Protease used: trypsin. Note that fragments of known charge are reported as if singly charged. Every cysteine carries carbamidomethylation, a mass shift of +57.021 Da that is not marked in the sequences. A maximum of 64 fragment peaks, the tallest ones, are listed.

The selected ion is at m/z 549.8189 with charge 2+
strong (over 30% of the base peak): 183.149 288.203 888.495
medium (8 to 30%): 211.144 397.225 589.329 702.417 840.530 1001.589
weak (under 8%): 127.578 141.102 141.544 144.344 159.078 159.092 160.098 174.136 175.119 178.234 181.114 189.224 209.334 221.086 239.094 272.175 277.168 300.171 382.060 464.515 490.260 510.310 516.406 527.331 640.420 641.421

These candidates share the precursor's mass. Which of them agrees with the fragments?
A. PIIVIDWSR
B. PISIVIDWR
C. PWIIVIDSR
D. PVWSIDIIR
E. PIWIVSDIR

The answer is E.

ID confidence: 0.99
Ion assignments:
159.092 → imm W
175.119 → y1+
183.149 → a2+
211.144 → b2+
272.175 → int(IW-CO)
288.203 → y2+
300.171 → int(IW)
397.225 → b3+
490.260 → y4+
510.310 → b4+
589.329 → y5+
702.417 → y6+
888.495 → y7+
1001.589 → y8+